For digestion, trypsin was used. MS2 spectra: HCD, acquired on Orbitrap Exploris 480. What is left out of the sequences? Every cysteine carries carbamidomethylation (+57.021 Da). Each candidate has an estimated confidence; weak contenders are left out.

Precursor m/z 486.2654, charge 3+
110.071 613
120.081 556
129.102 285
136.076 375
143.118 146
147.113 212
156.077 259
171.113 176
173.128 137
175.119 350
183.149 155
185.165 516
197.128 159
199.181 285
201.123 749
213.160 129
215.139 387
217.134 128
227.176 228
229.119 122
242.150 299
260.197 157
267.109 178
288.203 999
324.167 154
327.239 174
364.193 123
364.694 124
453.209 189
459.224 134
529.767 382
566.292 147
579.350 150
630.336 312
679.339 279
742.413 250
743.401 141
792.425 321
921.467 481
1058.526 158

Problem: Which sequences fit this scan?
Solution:
- VLSVHEIFEDIR: almost certain

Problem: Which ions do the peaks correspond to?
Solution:
mz,ion
288.203,y2+
201.123,int. LS
110.071,imm(H)
120.081,imm(F)
185.165,a2+
921.467,y7+
529.767,y8++
175.119,y1+
792.425,y6+
679.339,y5+
453.209,int. SVHE
267.109,int. HE
1058.526,y8+
324.167,int. SVH
173.128,int. LS-CO
213.160,b2+
229.119,int. DI

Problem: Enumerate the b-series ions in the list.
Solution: b2.

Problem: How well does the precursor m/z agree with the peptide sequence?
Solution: Using the theoretical m/z of 486.2647, one obtains an error of +1.5 ppm.

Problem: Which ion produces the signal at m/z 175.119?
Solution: The peak at m/z 175.119 is assigned to y1+, which represents the last residue (R), charge 1+.